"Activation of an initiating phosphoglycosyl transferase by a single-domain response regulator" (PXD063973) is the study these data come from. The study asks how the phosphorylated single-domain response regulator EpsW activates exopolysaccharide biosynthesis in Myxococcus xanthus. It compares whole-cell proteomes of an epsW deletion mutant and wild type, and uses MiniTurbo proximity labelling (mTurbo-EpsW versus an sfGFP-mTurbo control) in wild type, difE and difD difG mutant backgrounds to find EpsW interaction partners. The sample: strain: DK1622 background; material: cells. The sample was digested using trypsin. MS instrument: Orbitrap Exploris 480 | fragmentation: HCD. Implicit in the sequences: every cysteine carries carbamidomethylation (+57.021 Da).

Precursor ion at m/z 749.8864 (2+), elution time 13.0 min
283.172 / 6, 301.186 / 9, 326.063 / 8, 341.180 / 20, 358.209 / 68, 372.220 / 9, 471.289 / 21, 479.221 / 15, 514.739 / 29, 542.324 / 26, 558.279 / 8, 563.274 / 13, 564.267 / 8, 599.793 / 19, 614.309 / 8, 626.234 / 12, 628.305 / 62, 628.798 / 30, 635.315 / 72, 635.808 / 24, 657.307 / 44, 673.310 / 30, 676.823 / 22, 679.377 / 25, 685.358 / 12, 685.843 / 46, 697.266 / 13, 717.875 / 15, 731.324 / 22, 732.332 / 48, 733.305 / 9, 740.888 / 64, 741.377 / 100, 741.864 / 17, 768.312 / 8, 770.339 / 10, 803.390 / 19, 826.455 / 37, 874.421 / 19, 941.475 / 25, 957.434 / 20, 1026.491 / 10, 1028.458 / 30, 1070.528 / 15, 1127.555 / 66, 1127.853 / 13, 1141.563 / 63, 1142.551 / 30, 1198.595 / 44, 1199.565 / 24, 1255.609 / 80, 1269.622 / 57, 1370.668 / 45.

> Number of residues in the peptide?
Length: 14 residues.

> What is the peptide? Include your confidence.
KTAAGEDFHAINPK
ID confidence: 0.99

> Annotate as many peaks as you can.
prec-NH3²⁺ (741.377) | b12 (1255.609) | y12²⁺ (635.315) | y3 (358.209) | y10 (1127.555) | prec-H2O²⁺ (740.888) | b11 (1141.563) | b12²⁺ (628.305) | y12 (1269.622) | y13²⁺ (685.843) | y13 (1370.668) | y11 (1198.595) | y7 (826.455) | b7 (673.310) | b10²⁺ (514.739) | y5 (542.324) | y8 (941.475) | y6 (679.377) | b13²⁺ (676.823) | y4 (471.289) | b9 (957.434) | y3-NH3 (341.180) | y11²⁺ (599.793) | y9 (1070.528) | b9²⁺ (479.221) | b4 (372.220) | b3 (301.186) | y10²⁺ (564.267) | b6 (558.279) | b3-H2O (283.172)

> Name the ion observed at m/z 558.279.
The ion b6 accounts for m/z 558.279: the first 6 residues (KTAAGE), charge 1+.